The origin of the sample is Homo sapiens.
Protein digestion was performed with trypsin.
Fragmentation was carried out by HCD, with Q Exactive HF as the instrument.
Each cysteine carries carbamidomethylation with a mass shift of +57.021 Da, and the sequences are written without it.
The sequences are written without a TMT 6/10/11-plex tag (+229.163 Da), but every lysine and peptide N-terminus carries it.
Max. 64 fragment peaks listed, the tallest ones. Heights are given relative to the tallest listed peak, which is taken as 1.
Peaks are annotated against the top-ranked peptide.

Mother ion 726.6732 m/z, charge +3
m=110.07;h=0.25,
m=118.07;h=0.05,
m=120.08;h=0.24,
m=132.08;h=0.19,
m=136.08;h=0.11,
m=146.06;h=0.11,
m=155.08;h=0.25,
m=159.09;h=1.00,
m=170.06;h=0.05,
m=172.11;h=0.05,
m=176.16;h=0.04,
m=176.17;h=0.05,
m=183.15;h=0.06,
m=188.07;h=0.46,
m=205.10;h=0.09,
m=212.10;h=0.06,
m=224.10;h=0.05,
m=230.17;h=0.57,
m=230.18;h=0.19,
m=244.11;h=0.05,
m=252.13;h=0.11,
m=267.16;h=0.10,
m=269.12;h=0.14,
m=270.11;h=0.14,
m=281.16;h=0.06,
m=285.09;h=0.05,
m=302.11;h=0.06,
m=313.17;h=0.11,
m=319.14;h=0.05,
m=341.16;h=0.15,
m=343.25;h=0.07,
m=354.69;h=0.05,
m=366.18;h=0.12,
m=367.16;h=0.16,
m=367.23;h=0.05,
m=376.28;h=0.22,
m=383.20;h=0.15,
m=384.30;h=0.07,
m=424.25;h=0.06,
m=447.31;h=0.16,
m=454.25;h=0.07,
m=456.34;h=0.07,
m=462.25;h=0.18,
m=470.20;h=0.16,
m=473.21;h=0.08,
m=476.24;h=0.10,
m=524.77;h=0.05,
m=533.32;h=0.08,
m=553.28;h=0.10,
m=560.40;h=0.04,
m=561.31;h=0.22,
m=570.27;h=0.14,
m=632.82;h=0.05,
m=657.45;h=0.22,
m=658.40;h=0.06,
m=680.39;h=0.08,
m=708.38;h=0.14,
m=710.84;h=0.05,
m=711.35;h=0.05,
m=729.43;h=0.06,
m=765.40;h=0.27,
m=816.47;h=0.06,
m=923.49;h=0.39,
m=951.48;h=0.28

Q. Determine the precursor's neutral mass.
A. First m/z − 1.00728, then × 3: 2176.998 Da.

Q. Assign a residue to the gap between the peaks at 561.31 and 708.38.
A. A difference of 147.07 is observed; it matches phenylalanine (F), residue mass 147.07.

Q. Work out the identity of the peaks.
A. y1 205.10, y2 319.14, y4 473.21, y5 570.27, b1 367.23, b2 424.25, b3 561.31, b3++ 281.16, b4 708.38, b4++ 354.69, b5 765.40, b5++ 383.20, b6 951.48, b6++ 476.24, b7++ 524.77, b8++ 553.28, b10++ 710.84, y2-NH3 302.11, a3 533.32, a4 680.39, a6 923.49, GPP internal 252.13, PGN internal 269.12, GWP internal 341.16, PPGN internal 366.18, PGWE internal 470.20, imm(H) 110.07, imm(F) 120.08, imm(W) 159.09, whole tag 230.17, b10++ iso1 711.35

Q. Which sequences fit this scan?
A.
1. HGHFGWPGWEMGPPGNW, probability 0.99

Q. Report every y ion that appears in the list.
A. y1, y2, y4 and y5.